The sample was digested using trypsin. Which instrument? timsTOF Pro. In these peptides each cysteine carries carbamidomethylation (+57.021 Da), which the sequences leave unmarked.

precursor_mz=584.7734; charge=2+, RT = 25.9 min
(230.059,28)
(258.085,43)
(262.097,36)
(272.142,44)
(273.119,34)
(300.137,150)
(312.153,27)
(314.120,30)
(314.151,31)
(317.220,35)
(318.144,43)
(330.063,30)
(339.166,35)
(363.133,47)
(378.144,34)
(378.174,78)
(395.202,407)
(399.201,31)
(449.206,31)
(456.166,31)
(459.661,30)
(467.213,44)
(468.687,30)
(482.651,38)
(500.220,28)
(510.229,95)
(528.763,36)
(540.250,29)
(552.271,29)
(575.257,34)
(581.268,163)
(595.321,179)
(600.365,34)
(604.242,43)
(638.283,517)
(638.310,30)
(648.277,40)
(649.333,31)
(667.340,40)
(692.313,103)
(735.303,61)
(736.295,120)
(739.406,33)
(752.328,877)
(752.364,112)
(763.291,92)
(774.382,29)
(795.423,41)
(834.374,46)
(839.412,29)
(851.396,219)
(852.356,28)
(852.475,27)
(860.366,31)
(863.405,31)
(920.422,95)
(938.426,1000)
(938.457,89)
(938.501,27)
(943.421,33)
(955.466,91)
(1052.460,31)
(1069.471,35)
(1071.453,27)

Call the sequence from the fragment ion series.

In neutral form, the 2+ precursor at m/z 584.7734 has a mass of 1167.532 Da.

y ions: C-terminus first, starting mass water plus a proton (19.018):
y 395.202: +376.184 = a stretch that the mass alone does not identify
y 510.229: +115.027 = D
y 581.268: +71.039 = A
y 638.283: +57.015 = G
y 752.328: +114.045 = N
y 851.396: +99.068 = V
y 938.426: +87.030 = S
y 1069.471: +131.045 = M
What is left from the last y ion to MH+: 99.07 = V

Combined: VMSVNGAD[376.184 Da]. These steps give only the mass of each gap.

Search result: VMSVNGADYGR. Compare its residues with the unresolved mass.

Gap 376.184 -> YGR (376.186)
The peptide's calculated mass is 1167.534 Da.

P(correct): 99%
Interpreted peaks: b3-18 at 300.14, b3 at 318.14, y3-17 at 378.17, y3 at 395.20, b4-18 at 399.20, y4 at 510.23, y5 at 581.27, y6 at 638.28, y7-17 at 735.30, y7 at 752.33, y8-17 at 834.37, y8 at 851.40, y9-18 at 920.42, y9 at 938.43, y10 at 1069.47